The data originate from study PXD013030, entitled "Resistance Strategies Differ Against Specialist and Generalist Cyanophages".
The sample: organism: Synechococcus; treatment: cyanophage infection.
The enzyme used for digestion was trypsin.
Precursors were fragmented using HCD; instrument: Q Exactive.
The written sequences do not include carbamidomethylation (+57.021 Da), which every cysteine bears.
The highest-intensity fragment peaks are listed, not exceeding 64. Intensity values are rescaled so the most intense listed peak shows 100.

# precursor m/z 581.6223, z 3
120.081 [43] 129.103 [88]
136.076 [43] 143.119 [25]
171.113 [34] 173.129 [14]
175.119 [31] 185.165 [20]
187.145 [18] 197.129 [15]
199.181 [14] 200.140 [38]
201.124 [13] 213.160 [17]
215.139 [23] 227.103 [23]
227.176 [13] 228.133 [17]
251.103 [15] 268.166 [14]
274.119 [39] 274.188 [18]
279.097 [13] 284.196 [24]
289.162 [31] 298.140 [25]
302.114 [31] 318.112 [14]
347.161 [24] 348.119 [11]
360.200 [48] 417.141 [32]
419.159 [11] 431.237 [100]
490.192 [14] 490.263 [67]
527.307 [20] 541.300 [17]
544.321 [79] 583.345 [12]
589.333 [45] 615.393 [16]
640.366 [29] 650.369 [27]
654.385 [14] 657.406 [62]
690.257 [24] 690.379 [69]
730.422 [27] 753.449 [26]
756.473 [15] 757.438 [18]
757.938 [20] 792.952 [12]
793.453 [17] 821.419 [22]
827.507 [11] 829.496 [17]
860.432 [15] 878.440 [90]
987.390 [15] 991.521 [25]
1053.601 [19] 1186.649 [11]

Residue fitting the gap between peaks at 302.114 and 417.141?
They sit 115.027 apart, and that matches aspartate (D) (residue mass 115.027).

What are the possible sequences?
DWDMAAPEAVLLAAGGR 99%

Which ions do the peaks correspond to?
431.24 y5; 544.32 y6; 657.41 y7; 360.20 y4; 274.12 a2; 417.14 b3; 289.16 y3; 175.12 y1; 302.11 b2; 298.14 internal-APE; 284.20 internal-AVL; 690.26 b6; 527.31 y11++; 1053.60 y11; 756.47 y8; 987.39 b9; 318.11 internal-DMA; 827.51 y9